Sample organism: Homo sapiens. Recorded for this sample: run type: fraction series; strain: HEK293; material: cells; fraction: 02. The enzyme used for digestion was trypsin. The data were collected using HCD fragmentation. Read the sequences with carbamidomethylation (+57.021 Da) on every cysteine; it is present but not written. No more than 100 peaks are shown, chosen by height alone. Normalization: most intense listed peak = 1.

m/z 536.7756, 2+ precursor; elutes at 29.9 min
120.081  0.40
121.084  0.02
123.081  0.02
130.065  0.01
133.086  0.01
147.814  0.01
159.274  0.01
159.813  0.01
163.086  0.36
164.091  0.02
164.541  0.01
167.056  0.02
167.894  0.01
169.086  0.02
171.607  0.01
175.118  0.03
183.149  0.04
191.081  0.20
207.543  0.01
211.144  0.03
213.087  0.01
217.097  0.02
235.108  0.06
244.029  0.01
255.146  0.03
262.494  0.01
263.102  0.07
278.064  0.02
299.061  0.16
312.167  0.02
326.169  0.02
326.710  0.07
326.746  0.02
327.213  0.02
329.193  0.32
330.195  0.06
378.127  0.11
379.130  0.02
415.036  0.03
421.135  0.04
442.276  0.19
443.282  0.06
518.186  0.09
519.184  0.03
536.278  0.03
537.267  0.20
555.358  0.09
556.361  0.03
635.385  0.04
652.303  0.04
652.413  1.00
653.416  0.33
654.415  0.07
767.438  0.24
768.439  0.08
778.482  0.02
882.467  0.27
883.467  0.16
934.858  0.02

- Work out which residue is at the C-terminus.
  Arginine [R].

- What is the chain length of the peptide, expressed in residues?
  The peptide is 9 residues long.

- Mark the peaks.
  y6 at 652.413; immonium F at 120.081; a1 at 163.086; y6 isotope at 653.416; y3 at 329.193; y8 at 882.467; y7 at 767.438; b1 at 191.081; y4 at 442.276; y8 isotope at 883.467; b4 at 518.186; y5 at 555.358; y7 isotope at 768.439; y6 2nd isotope at 654.415; y6 2+ at 326.710; y3 isotope at 330.195; y4 isotope at 443.282; int(PL-CO) at 183.149; b3 at 421.135; y6-NH3 at 635.385; int(PL) at 211.144; y5 isotope at 556.361; y1 at 175.118; y2-NH3 at 255.146; y3-NH3 at 312.167; immonium F isotope at 121.084; int(DPL) at 326.169; a1 isotope at 164.091; y6 2+ isotope at 327.213; int(DP) at 213.087

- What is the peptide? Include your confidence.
  1. [Carbamyl]-FDDPLLGPR (99%)

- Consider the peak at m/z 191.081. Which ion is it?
  The peak at m/z 191.081 is the ion b1, which here means the first residue (F), charge 1+.

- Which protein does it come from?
  Leucine--tRNA ligase, cytoplasmic (LARS1, Q9P2J5), residues 1118 to 1126.